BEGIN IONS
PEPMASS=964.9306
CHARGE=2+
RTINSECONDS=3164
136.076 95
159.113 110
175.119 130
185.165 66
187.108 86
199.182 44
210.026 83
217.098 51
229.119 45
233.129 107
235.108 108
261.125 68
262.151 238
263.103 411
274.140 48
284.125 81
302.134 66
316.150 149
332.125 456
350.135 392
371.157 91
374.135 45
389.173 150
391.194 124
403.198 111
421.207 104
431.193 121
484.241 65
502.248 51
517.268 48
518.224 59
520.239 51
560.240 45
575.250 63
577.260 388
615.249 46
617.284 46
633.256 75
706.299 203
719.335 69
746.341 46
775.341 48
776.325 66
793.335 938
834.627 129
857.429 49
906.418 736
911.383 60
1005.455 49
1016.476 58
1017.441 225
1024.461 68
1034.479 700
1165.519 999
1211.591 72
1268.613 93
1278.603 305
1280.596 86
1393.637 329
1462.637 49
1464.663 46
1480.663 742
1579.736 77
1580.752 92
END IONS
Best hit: FDSVSDLMQLSEGEESR
Confidence: confident, 99%
PTMs: none; Monoisotopic mass: 1927.8469 Da; Mass error: -0.2 ppm; Intensity explained: 77%; Bond coverage: 15 of 16; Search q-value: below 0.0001; Source protein: Hygromycin resistance protein (Q20BM3); Measured neutral mass: 1927.847 Da; Order not fixed by the main ion series: F1-D2
Peak assignments: 159.11 -> SV-CO internal, 175.12 -> y1+, 187.11 -> SV internal, 229.12 -> DL internal, 235.11 -> a2+, 262.15 -> y2+, 263.10 -> b2+, 274.14 -> SVS internal, 284.13 -> DSV-H2O internal, 302.13 -> DSV internal, 316.15 -> SDL internal, 332.13 -> b3-H2O+, 350.14 -> b3+, 391.19 -> y3+, 431.19 -> b4-H2O+, 518.22 -> b5-H2O+, 520.24 -> y4+, 577.26 -> y5+, 633.26 -> b6-H2O+, 706.30 -> y6+, 746.34 -> b7-H2O+, 793.34 -> y7+, 906.42 -> y8+, 1016.48 -> y9-H2O+, 1034.48 -> y9+, 1165.52 -> y10+, 1278.60 -> y11+, 1393.64 -> y12+, 1480.66 -> y13+, 1579.74 -> y14+, 1580.75 -> y14+ 13C

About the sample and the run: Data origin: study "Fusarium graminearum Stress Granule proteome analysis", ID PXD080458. Source species: Fusarium graminearum. Experimental condition: extract: stress granule-enriched fraction. Digestion was done with trypsin. Source instrument: Q Exactive.